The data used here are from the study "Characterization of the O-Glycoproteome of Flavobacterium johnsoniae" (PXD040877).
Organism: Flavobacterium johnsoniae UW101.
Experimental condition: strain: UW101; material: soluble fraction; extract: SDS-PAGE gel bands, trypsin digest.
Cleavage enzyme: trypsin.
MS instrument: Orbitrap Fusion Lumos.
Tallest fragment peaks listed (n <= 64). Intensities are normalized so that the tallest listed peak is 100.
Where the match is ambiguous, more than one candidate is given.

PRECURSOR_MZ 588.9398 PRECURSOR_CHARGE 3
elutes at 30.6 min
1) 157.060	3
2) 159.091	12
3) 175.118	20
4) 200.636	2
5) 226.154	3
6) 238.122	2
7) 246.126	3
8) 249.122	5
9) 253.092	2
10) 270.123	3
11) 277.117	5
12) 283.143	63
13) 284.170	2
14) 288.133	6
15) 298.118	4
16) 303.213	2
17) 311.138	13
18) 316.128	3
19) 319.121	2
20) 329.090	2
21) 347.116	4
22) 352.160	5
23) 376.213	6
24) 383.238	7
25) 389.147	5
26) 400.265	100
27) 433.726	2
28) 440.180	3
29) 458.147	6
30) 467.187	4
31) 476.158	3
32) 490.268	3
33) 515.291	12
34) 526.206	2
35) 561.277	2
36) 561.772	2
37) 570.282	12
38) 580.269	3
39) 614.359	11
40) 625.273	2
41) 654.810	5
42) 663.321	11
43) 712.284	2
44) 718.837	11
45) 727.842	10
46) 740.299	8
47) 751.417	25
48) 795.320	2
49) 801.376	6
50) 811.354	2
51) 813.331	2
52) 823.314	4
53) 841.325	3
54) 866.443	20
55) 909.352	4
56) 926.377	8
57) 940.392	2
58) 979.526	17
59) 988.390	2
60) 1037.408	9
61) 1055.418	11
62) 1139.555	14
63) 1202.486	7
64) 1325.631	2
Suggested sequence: YFEWC[+57.0215]LDHVDPKR
Match probability: 99%
Other candidates: -
Calculated monoisotopic mass: 1763.8090 Da | Error: -6.5 ppm | Intensity explained: 84% | Cleavages seen: 12 of 12 | Organism: Flavobacterium johnsoniae | Order taken from the database: none
Ion assignments:
- Imm-W, 159.09
- y1+, 175.12
- y3++, 200.64
- PK internal, 226.15
- FE-CO internal, 249.12
- DH internal, 253.09
- FE internal, 277.12
- a2+, 283.14
- EW-CO internal, 288.13
- EW-H2O internal, 298.12
- y2+, 303.21
- b2+, 311.14
- EW internal, 316.13
- WC[+57.0215]-CO internal, 319.12
- WC[+57.0215] internal, 347.12
- DHV internal, 352.16
- y6++, 376.21
- y3-NH3+, 383.24
- C[+57.0215]LD internal, 389.15
- y3+, 400.27
- y7++, 433.73
- b3+, 440.18
- EWC[+57.0215]-H2O internal, 458.15
- DHVD internal, 467.19
- EWC[+57.0215] internal, 476.16
- y8++, 490.27
- y4+, 515.29
- C[+57.0215]LDH internal, 526.21
- y9-H2O++, 561.28
- y9-NH3++, 561.77
- y9++, 570.28
- y5+, 614.36
- y10-NH3++, 654.81
- y10++, 663.32
- y11-H2O++, 718.84
- y11++, 727.84
- y6+, 751.42
- y12++, 801.38
- y7+, 866.44
- y8+, 979.53
- y9+, 1139.56
- y10+, 1325.63